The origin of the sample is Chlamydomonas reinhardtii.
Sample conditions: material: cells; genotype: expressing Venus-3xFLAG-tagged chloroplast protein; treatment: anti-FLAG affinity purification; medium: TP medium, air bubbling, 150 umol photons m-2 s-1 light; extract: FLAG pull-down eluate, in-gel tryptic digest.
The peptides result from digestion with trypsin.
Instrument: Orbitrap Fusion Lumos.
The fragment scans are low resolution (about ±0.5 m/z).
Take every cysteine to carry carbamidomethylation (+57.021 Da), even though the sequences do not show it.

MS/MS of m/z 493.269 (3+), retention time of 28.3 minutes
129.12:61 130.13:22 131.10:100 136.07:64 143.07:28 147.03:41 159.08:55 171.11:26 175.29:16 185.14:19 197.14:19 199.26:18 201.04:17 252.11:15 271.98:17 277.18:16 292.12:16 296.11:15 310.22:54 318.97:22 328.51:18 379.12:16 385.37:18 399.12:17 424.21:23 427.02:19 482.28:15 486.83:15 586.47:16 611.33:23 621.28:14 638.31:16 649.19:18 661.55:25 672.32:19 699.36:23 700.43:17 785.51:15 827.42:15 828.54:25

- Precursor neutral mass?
  M = (m/z − 1.00728) × 3 = 1476.785 Da.

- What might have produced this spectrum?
  SAVETYKLYIYK - confident

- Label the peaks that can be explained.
  147.03 = y1, 310.22 = y2, 586.47 = y4, 699.36 = y5, 827.42 = y6, 611.33 = y9^2, 159.08 = b2, 129.12 = y1-18, 292.12 = y2-18, 131.10 = a2, 136.07 = immonium Y

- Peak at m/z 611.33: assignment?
  At m/z 611.33 the ion is y9^2, which denotes the last 9 residues (ETYKLYIYK), charge 2+.